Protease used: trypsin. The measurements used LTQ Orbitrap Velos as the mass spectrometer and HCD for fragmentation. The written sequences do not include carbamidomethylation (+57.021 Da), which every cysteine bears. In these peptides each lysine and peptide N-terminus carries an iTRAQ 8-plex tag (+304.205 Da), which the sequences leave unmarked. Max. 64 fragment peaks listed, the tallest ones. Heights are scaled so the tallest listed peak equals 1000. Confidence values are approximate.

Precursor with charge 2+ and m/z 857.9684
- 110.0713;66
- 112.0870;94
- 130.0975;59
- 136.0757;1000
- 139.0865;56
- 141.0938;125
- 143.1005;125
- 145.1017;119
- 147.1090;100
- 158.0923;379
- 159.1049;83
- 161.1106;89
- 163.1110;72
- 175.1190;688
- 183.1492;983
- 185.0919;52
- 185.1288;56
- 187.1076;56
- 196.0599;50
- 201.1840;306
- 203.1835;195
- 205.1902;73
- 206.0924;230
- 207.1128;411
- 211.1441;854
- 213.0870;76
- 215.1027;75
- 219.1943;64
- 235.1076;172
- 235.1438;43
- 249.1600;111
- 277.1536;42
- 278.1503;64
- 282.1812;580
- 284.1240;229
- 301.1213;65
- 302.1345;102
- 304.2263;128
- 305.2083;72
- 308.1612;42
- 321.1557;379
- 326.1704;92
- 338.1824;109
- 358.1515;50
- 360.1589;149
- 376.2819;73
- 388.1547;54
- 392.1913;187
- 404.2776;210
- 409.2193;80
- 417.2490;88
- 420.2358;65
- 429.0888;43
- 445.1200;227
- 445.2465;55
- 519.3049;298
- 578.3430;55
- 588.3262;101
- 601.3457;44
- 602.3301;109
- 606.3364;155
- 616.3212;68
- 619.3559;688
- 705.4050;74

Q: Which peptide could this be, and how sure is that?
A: VDSVYLDPLAYR, 99%

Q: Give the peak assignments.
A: 136.08 = immonium Y, 175.12 = y1, 619.36 = y5, 282.18 = int. PLA, 158.09 = y1-NH3, 321.16 = y2-NH3, 519.30 = b2, 284.12 = int. DSV-H2O, 404.28 = b1, 392.19 = y3-NH3, 606.34 = b3, 602.33 = y5-NH3, 338.18 = y2, 302.13 = int. DSV, 588.33 = b3-H2O, 112.09 = immonium R-NH3, 326.17 = int. LDP, 409.22 = y3, 705.41 = b4, 376.28 = a1, 305.21 = intact tag, 578.34 = a3, 445.25 = int. PLAY

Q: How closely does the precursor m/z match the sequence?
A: -1.3 ppm, based on a calculated m/z of 857.9695.

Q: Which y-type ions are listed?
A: y1, y2, y3 and y5.

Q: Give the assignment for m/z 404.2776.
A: m/z 404.2776 represents b1, namely the first residue (V), charge 1+.